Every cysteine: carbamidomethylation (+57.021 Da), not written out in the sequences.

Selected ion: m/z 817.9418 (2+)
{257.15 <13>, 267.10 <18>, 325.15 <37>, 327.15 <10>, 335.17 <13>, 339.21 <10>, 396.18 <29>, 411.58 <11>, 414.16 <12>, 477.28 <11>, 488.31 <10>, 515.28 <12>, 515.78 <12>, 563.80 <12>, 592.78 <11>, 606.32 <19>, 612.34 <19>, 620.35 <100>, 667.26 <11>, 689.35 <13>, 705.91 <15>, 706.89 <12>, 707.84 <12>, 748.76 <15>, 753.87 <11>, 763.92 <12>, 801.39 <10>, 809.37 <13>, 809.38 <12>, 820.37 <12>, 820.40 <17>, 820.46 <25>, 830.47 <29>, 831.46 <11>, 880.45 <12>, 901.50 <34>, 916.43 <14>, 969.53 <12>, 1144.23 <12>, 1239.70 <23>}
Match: (-17.03)-QNVAPLQANEVSILR
Assignment confidence: probable
PTMs: cyclisation to pyroglutamate on the N-terminus
Theoretical neutral mass: 1633.8788 Da
Share of listed intensity explained: 42%
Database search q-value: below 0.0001
Observed mass: 1633.869 Da
Order not fixed by the main ion series: Q1-V3, P5-L6, N9-V11, S12-R15
Peaks accounted for:
{257.15 <13> <unassigned>, 267.10 <18> <unassigned>, 325.15 <37> <b3>, 327.15 <10> <unassigned>, 335.17 <13> <unassigned>, 339.21 <10> <unassigned>, 396.18 <29> <b4>, 411.58 <11> <unassigned>, 414.16 <12> <unassigned>, 477.28 <11> <unassigned>, 488.31 <10> <y4>, 515.28 <12> <y9^2>, 515.78 <12> <unassigned>, 563.80 <12> <unassigned>, 592.78 <11> <unassigned>, 606.32 <19> <b6>, 612.34 <19> <unassigned>, 620.35 <100> <y11^2>, 667.26 <11> <unassigned>, 689.35 <13> <unassigned>, 705.91 <15> <unassigned>, 706.89 <12> <unassigned>, 707.84 <12> <unassigned>, 748.76 <15> <unassigned>, 753.87 <11> <unassigned>, 763.92 <12> <unassigned>, 801.39 <10> <unassigned>, 809.37 <13> <unassigned>, 809.38 <12> <unassigned>, 820.37 <12> <unassigned>, 820.40 <17> <unassigned>, 820.46 <25> <unassigned>, 830.47 <29> <y7>, 831.46 <11> <unassigned>, 880.45 <12> <unassigned>, 901.50 <34> <y8>, 916.43 <14> <unassigned>, 969.53 <12> <unassigned>, 1144.23 <12> <unassigned>, 1239.70 <23> <y11>}

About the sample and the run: Sample details: organism: Macaca fascicularis; material: sperm. The protease here was trypsin. MS used: timsTOF Pro.